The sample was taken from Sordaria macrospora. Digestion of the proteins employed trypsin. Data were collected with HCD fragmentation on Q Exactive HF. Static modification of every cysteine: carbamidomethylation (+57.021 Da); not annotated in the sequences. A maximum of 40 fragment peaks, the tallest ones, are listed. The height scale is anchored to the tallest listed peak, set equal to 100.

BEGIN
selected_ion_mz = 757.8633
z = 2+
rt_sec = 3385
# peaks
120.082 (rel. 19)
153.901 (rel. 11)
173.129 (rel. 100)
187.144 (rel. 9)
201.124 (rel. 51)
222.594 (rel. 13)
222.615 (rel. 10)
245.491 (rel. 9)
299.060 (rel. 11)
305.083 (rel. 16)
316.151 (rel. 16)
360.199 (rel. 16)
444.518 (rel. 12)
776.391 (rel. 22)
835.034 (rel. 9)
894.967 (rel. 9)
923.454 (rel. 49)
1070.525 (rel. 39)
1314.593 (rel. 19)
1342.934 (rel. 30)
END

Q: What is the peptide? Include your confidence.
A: TVDEFFSSLEGQR
Assignment confidence: confident, 99%

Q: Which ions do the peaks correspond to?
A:
  120.08 imm. F
  173.13 a2
  201.12 b2
  316.15 b3
  360.20 y3
  776.39 y7
  923.45 y8
  1070.53 y9
  1314.59 y11

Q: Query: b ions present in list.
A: b2 and b3.

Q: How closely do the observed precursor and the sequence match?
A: The m/z should be 757.8597 in theory, so the error is +4.7 ppm.

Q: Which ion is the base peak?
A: mz=173.129; ion=a2; description=the first 2 residues (TV), charge 1+, minus CO

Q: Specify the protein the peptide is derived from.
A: Ribosome quality control complex subunit 2 (SMACR_01600, A0A8S8ZWV0), residues 323 to 335.